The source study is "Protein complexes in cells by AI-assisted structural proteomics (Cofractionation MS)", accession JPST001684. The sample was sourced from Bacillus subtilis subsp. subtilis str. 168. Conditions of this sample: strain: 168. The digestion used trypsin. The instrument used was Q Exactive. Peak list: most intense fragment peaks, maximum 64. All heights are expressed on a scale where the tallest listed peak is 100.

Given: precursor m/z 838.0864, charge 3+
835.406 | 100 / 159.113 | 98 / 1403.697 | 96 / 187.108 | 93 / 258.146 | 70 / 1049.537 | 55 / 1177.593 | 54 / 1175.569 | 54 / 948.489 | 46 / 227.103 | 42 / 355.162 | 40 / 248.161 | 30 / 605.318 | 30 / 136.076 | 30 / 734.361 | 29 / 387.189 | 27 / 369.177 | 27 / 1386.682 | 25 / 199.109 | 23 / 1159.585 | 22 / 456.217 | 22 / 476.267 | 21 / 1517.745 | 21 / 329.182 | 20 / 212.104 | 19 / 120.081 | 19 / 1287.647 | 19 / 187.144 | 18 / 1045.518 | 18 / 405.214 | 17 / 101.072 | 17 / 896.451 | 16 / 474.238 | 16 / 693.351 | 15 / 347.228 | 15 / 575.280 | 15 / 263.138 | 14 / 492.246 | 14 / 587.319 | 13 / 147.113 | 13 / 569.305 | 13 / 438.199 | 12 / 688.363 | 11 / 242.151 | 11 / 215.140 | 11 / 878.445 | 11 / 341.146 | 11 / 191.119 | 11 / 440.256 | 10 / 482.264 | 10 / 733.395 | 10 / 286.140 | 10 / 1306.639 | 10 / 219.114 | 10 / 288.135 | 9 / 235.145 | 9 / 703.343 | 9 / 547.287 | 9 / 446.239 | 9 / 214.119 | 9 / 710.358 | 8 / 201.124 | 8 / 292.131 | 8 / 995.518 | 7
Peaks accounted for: y1 +K = 147.113 | y2 +T = 248.161 | y3 +V = 347.228 | y4 +E = 476.267 | y6 +EE = 734.361 | y7 +T = 835.406 | y8 +L = 948.489 | y9 +T = 1049.537 | y10 +Q = 1177.593 | y11 +E = 1306.639 | y12 +P = 1403.697 | y13 +N = 1517.745 | b2 +SV = 187.108 | b3 +A = 258.146 | b4 +F = 405.214 | b5 +S = 492.246 | b7 +LQ = 733.395 | b8 +Y = 896.451 | b9 +V = 995.518 | y10-H2O = 1159.585 | y12-NH3 = 1386.682 | y12-H2O^2 = 693.351 | y18-H2O^2 = 1045.518 | b5-H2O = 474.238 | b6-H2O = 587.319 | b8-H2O = 878.445 | a2 = 159.113 | internal-TL-CO = 187.144 | internal-AF-CO = 191.119 | internal-PE-CO = 199.109 | internal-SL = 201.124 | internal-NP = 212.104 | internal-VN = 214.119 | internal-TL = 215.140 | internal-AF = 219.114 | internal-PE = 227.103 | internal-YV-CO = 235.145 | internal-LQ = 242.151 | internal-YV = 263.138 | internal-QY = 292.131 | internal-SLQ = 329.182 | internal-NPE = 341.146 | internal-PEQ = 355.162 | imm. Q = 101.072 | imm. F = 120.081 | imm. Y = 136.076
Interpretation: SVAFSLQYVNPEQTLTEEEVTK
Conf.: 99%
Formula: C111H174N26O40
Calculated mass: 2511.2381 Da
Explained intensity: 81%
Bonds covered: 18 of 21
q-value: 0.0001
From protein: Phenylalanine--tRNA ligase beta subunit (pheT, P17922)